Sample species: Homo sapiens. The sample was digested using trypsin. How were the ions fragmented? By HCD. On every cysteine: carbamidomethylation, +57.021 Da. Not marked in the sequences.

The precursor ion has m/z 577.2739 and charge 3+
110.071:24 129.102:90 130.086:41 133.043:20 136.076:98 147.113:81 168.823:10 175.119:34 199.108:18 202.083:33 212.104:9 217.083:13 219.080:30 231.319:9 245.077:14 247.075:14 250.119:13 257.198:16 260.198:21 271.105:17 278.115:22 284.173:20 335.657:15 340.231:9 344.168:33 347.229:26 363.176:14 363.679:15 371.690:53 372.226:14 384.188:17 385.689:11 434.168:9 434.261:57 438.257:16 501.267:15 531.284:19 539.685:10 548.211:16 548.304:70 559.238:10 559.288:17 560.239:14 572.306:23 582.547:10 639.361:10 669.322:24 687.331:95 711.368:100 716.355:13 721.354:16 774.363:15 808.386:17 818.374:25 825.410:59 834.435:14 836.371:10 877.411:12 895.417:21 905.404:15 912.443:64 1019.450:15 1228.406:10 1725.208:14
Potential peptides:
- KKDEADMSNYNSSIK: firm, 99%
Mods: none | Calculated mass: 1728.7989 Da | Precursor error: +0.6 ppm | Share of listed intensity explained: 70% | Bonds covered: 13 of 14 | From protein: Calcium-binding and spermatid-specific protein 1 (CABS1, Q96KC9) | Location: 182-196 | Species: Homo sapiens | Neutral mass: 1728.800 Da
Marked peaks:
b2²⁺: 129.10
y1-NH3: 130.09
Imm-Y: 136.08
y1: 147.11
int(SN): 202.08
int(DE-CO): 217.08
int(MS): 219.08
int(DE): 245.08
int(DM): 247.08
int(NY-CO): 250.12
b2: 257.20
y2: 260.20
int(NY): 278.12
b6-NH3²⁺: 335.66
b6²⁺: 344.17
y3: 347.23
b3: 372.23
y4: 434.26
b4: 501.27
y5: 548.30
b5: 572.31
b6-H2O: 669.32
b6: 687.33
y6: 711.37
y7-NH3: 808.39
b7: 818.37
y7: 825.41
a8: 877.41
y8-NH3: 895.42
b8: 905.40
y8: 912.44
b9: 1019.45